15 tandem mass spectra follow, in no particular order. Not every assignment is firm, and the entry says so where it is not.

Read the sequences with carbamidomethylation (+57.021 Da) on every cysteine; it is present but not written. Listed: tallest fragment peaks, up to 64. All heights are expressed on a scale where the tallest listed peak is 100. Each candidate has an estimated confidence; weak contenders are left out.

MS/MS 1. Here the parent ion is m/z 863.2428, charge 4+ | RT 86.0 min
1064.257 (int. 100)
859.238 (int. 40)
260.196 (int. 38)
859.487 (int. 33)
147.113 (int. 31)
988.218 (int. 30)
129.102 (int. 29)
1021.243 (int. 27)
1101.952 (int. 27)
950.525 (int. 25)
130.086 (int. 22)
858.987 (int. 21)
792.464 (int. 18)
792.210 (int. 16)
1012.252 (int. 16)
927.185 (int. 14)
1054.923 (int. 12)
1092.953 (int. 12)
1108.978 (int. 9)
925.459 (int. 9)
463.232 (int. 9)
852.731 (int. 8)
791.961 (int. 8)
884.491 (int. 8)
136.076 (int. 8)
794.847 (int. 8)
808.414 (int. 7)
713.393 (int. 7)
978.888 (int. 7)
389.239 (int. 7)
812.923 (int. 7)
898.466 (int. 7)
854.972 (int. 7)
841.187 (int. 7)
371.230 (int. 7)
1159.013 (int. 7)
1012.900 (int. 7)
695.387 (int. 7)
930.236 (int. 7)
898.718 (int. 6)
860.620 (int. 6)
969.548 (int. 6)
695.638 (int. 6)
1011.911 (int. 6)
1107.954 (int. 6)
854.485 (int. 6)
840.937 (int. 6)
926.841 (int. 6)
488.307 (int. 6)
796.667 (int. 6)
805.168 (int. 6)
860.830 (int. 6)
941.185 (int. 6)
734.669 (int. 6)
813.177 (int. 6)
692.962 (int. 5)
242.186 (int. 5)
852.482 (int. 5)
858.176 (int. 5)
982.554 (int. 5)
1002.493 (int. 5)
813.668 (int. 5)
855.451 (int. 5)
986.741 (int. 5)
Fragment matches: nothing assigned
Call: unidentified

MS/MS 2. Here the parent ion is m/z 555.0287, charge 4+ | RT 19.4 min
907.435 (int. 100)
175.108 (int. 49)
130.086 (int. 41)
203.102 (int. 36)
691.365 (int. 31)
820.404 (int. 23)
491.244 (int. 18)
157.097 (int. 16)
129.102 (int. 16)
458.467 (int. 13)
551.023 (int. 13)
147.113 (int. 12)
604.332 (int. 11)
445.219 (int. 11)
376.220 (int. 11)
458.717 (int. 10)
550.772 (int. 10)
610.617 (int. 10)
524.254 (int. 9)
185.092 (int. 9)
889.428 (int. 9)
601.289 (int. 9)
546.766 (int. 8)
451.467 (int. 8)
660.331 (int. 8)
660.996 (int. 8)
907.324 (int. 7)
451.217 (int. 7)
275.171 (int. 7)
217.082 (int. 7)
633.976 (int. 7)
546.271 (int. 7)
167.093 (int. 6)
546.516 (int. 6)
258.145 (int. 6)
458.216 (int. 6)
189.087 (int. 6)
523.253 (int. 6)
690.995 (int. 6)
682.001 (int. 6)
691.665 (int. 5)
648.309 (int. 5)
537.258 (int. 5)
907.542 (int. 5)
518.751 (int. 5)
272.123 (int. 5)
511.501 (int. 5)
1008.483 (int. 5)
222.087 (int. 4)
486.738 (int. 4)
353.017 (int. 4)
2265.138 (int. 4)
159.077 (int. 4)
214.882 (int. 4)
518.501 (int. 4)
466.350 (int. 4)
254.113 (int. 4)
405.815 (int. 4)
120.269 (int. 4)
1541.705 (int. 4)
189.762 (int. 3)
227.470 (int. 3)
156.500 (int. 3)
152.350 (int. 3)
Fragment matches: nothing assigned
Call: none found

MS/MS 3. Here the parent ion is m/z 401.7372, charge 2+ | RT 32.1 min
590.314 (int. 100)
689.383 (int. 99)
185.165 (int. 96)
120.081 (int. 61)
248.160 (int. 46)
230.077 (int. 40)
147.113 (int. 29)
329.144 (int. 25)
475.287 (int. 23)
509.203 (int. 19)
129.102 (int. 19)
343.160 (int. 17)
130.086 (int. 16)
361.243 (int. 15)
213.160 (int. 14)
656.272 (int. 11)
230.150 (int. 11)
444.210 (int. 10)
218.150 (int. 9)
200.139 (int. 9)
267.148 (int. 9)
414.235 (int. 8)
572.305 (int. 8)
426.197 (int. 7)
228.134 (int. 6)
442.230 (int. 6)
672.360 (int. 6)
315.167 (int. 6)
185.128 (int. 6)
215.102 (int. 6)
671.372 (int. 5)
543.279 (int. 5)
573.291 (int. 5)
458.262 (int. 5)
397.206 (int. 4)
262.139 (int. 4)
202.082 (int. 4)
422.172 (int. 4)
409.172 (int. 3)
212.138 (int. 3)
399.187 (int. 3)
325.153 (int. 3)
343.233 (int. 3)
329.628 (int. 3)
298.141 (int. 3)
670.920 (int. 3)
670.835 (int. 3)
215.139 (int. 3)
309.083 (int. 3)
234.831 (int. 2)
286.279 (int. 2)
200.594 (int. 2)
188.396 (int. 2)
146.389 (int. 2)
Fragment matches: 129.102 y1-H2O, 130.086 y1-NH3, 147.113 y1, 185.165 a2, 200.139 NL-CO internal, 202.082 DN-CO internal, 213.160 b2, 215.102 VD internal, 215.139 LT internal, 228.134 NL internal, 230.077 DN internal, 230.150 y2-H2O, 248.160 y2, 329.144 VDN internal, 343.160 DNL internal, 343.233 y3-H2O, 361.243 y3, 414.235 a4, 442.230 b4, 444.210 DNLT internal, 458.262 y4-NH3, 475.287 y4, 572.305 y5-H2O, 573.291 y5-NH3, 590.314 y5, 671.372 y6-H2O, 672.360 y6-NH3, 689.383 y6
Call: IVDNLTK - likely; alternatively LVDNLTK - long shot

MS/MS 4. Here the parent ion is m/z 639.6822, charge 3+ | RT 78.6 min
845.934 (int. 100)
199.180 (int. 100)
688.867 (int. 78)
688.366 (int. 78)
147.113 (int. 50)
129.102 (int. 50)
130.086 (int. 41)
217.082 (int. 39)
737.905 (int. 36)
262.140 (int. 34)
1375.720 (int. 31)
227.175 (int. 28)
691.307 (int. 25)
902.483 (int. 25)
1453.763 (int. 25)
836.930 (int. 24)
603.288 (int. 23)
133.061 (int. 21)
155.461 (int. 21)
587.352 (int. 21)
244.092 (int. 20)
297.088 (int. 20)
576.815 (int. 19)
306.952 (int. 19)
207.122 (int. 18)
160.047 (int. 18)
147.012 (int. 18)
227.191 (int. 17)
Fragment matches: 129.102 y1-H2O, 130.086 y1-NH3, 147.113 y1, 199.180 a2, 217.082 SE internal, 227.175 b2, 262.140 y2, 688.366 y12++, 688.867 y12++ 13C, 737.905 y13++, 836.930 y15-H2O++, 845.934 y15++, 902.483 y16++, 1375.720 y12
Call: LLSEVPSLRVATPEYDK - very likely
PTMs: none
From protein: Focadhesin (LOC113502243, A0A7E5WGK3)
Position in protein: 649-665

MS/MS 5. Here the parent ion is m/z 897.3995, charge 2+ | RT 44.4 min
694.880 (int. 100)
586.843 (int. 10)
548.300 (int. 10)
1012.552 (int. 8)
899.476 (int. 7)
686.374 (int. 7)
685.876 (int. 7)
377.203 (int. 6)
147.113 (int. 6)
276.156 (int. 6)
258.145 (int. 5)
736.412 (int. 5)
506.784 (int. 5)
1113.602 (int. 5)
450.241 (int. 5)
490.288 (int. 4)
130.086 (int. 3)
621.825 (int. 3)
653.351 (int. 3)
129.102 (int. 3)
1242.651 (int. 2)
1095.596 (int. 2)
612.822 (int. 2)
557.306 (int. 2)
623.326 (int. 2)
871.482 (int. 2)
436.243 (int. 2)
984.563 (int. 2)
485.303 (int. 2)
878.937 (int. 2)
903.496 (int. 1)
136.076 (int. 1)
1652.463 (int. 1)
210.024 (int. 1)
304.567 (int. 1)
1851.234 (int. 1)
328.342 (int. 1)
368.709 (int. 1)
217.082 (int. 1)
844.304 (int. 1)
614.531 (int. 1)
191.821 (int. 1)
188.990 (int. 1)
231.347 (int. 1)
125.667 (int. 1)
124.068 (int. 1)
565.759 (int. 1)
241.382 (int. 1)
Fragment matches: nothing assigned
Call: unidentified

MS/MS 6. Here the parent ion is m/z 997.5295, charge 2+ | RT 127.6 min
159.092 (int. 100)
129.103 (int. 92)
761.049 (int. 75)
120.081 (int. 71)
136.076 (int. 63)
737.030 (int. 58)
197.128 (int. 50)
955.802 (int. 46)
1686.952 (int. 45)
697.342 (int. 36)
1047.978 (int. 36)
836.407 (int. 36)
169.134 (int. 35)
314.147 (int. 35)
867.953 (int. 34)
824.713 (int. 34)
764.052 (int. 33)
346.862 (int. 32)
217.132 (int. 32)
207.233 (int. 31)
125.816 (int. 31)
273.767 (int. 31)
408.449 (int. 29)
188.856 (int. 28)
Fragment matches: nothing assigned
Call: unidentified

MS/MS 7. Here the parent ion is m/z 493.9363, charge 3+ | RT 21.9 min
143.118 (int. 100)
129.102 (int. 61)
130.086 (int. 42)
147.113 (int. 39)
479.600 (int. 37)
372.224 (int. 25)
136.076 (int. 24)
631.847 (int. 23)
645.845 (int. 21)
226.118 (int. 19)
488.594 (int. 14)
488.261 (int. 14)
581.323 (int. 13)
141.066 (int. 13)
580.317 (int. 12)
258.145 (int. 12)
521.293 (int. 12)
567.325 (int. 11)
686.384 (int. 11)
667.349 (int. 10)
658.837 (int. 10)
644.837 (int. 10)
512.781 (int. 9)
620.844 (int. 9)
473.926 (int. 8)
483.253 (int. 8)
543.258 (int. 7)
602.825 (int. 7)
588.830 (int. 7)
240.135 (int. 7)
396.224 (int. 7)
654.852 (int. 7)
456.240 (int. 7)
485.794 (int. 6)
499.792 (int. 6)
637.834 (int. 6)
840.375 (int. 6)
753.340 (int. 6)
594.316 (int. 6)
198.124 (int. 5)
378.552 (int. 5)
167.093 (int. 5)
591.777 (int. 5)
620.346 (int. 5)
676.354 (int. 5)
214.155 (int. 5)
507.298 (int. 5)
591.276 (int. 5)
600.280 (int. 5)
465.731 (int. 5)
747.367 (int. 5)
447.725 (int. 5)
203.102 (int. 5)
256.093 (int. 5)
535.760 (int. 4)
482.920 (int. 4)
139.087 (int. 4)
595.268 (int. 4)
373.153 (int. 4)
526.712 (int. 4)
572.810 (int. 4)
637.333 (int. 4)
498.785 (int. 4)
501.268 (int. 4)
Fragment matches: nothing assigned
Call: not identified

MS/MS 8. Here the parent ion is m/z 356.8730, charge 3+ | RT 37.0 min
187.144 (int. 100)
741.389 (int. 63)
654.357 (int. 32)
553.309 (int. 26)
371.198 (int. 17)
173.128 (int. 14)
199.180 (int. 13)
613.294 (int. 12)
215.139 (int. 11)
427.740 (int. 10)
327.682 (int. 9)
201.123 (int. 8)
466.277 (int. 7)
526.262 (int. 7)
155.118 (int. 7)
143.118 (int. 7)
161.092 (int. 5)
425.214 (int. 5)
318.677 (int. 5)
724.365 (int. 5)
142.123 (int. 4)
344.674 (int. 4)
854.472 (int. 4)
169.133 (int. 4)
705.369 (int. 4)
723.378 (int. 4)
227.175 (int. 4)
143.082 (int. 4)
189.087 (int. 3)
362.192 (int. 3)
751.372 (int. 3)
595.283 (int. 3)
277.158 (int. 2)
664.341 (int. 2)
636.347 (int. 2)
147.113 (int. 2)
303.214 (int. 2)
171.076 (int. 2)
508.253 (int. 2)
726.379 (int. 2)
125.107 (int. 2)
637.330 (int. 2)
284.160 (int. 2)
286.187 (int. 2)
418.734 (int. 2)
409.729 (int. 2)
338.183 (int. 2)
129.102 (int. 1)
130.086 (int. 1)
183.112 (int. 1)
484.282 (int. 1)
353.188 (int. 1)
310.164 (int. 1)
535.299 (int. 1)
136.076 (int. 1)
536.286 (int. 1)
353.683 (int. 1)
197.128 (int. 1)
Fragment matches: 136.076 imm. Y, 161.092 TS-CO internal, 171.076 TS-H2O internal, 173.128 LS-CO internal, 183.112 LS-H2O internal, 187.144 a2, 189.087 TS internal, 197.128 b2-H2O, 201.123 LS internal, 215.139 b2, 277.158 y4++, 284.160 b3-H2O, 286.187 y2-NH3, 303.214 y2, 318.677 y5-H2O++, 327.682 y5++, 418.734 y7-H2O++, 427.740 y7++, 466.277 y3, 484.282 y8++, 535.299 y4-H2O, 536.286 y4-NH3, 553.309 y4, 636.347 y5-H2O, 637.330 y5-NH3, 654.357 y5, 854.472 y7
Call: TLSLTSYKR - long shot; alternatively TLLSSTYKR - long shot

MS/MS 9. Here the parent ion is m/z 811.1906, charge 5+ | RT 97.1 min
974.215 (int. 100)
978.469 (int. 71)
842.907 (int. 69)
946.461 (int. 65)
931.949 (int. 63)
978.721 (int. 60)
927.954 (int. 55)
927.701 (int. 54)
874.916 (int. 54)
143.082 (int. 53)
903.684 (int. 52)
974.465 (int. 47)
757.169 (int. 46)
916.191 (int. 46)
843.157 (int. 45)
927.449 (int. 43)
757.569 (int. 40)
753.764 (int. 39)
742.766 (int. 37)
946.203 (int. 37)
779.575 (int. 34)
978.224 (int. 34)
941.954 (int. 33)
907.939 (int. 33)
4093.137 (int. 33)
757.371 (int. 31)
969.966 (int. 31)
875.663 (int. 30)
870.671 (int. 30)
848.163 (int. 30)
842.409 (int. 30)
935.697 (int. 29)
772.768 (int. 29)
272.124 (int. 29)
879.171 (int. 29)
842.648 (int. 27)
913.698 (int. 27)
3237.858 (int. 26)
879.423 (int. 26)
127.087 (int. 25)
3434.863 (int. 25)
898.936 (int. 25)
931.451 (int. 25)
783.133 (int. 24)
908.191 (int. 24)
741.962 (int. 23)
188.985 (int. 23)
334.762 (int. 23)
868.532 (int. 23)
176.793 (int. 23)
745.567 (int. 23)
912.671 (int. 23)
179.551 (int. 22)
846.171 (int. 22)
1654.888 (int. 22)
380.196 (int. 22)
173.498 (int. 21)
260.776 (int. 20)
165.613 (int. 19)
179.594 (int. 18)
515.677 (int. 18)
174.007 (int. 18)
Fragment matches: nothing assigned
Call: no confident match

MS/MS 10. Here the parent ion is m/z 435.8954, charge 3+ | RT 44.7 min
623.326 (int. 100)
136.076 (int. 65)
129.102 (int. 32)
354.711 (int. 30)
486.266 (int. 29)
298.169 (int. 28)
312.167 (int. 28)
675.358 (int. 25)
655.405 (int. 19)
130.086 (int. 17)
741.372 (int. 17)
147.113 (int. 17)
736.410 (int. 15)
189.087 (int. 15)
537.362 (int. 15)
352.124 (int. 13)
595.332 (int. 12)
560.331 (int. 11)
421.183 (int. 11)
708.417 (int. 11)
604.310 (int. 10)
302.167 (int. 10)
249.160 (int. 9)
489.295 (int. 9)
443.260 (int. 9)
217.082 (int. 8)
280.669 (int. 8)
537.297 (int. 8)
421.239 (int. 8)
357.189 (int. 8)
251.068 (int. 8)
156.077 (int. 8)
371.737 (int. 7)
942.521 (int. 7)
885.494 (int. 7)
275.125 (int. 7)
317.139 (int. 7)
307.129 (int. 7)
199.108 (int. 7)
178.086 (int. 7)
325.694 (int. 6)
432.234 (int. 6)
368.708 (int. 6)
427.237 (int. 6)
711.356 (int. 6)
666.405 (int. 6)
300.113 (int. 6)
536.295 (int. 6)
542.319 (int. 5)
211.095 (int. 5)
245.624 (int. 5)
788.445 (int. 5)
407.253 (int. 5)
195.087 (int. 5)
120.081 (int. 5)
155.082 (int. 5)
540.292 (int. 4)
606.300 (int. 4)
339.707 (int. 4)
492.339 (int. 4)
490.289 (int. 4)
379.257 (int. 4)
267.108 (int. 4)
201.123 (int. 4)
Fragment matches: nothing assigned
Call: unknown

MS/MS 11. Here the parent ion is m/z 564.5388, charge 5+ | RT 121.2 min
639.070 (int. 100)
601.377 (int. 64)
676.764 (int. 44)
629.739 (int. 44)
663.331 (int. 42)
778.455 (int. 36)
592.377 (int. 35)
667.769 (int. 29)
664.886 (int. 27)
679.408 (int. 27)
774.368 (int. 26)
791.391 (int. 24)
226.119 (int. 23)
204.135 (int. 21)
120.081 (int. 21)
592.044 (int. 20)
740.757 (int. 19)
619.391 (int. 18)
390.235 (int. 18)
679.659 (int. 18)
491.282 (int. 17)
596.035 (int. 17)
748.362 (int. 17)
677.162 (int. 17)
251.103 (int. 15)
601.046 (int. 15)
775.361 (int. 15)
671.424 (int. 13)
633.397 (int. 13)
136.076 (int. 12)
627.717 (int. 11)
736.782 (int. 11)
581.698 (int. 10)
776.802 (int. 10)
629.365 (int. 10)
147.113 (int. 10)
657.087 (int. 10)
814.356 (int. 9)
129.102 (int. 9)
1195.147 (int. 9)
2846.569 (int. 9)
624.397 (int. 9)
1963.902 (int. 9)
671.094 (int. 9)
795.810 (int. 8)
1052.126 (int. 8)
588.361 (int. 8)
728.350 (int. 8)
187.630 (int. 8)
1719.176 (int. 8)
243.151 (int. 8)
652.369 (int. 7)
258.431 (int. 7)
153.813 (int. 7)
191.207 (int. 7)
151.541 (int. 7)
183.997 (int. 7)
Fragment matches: 129.102 y1-H2O, 147.113 y1, 204.135 y2, 390.235 y4, 491.282 y5, 601.377 b16+++, 639.070 b17+++, 663.331 y7, 676.764 b18+++, 774.368 y8-NH3, 776.802 b21+++, 791.391 y8
Call: NLRDIARIISLGRLPILLQGDTSVGK - very likely
PTMs: none
From protein: Midasin (LOC113494871, A0A7E5VLK3)
Position in protein: 1035-1060

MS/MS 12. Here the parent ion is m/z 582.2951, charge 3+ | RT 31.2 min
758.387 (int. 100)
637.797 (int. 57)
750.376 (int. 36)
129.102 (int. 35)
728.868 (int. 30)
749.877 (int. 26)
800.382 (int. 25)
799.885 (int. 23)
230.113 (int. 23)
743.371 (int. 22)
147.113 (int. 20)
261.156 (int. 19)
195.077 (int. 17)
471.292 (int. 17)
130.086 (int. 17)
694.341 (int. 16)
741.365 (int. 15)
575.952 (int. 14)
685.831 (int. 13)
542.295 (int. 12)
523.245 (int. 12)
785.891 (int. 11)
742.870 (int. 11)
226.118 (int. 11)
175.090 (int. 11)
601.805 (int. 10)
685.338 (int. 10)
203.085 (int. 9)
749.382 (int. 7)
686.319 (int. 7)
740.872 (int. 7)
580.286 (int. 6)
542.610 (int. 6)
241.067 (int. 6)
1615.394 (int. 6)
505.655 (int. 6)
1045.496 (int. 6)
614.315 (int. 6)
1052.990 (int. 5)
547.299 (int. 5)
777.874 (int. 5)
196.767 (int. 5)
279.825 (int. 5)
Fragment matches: 129.102 y1-H2O, 130.086 y1-NH3, 147.113 y1, 226.118 QP internal, 230.113 b2, 261.156 y2, 471.292 y4, 580.286 b9++, 637.797 b10++, 686.319 b11++, 742.870 b12++, 749.382 y12-H2O++, 749.877 y12-NH3++, 750.376 y12-NH3++ 13C, 758.387 y12++, 799.885 b13++, 800.382 b13++ 13C
Call: TQPERNNYRDPLNK - very likely
PTMs: none
From protein: non-specific serine/threonine protein kinase (LOC113495656, A0A7E5VPP5)
Position in protein: 43-56

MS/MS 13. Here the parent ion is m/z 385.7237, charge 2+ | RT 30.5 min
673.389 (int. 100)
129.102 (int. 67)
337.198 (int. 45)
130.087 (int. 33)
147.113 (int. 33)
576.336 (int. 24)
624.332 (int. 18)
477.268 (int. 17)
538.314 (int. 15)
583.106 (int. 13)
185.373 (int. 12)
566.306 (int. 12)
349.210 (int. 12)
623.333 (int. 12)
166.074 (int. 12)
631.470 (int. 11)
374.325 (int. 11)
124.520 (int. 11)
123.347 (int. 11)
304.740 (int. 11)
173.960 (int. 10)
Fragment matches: nothing assigned
Call: unidentified

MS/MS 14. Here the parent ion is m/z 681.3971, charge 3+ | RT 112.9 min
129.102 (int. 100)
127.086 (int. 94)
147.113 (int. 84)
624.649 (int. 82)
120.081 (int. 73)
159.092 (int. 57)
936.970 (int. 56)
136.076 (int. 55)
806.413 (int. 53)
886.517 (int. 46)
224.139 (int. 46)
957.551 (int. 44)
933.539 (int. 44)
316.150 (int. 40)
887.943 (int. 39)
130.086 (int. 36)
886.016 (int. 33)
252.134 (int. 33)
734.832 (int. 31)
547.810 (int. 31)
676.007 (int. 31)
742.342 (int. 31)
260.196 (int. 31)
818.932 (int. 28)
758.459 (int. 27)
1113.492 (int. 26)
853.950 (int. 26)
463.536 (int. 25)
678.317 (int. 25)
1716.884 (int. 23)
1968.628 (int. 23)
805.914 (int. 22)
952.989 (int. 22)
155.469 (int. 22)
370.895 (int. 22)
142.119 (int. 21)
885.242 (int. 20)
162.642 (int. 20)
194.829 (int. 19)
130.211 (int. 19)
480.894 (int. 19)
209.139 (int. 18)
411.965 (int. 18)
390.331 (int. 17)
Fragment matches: nothing assigned
Call: unknown

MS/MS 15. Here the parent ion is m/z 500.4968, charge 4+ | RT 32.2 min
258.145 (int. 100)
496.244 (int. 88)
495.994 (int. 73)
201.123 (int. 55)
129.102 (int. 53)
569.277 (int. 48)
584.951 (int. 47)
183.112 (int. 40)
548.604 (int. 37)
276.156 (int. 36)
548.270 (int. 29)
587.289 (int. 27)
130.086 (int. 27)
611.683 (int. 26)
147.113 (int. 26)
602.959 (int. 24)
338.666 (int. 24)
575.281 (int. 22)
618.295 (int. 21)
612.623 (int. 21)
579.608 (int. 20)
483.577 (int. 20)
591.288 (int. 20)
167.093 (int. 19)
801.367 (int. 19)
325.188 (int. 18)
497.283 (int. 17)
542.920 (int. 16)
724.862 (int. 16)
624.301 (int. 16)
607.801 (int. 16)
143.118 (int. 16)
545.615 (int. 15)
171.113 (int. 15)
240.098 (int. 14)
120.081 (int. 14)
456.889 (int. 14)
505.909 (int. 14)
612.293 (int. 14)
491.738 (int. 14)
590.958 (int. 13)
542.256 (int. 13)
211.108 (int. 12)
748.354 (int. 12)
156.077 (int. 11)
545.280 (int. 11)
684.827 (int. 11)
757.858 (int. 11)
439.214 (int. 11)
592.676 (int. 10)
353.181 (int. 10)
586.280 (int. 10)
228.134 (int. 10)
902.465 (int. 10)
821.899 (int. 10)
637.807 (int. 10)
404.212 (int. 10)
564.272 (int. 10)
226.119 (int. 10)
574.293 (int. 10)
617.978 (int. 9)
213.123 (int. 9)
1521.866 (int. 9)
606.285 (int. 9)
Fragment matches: nothing assigned
Call: none found

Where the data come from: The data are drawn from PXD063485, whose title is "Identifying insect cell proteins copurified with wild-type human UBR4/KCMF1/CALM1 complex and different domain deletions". Taxonomy: Trichoplusia ni. Sample conditions: strain: High Five cells; material: purified recombinant human UBR4/KCMF1/CALM1 complex with copurified insect proteins; extract: HisTrap affinity and size-exclusion purification. The proteins had been digested by trypsin. The instrument in this experiment was Orbitrap Exploris 480; ions were fragmented by HCD.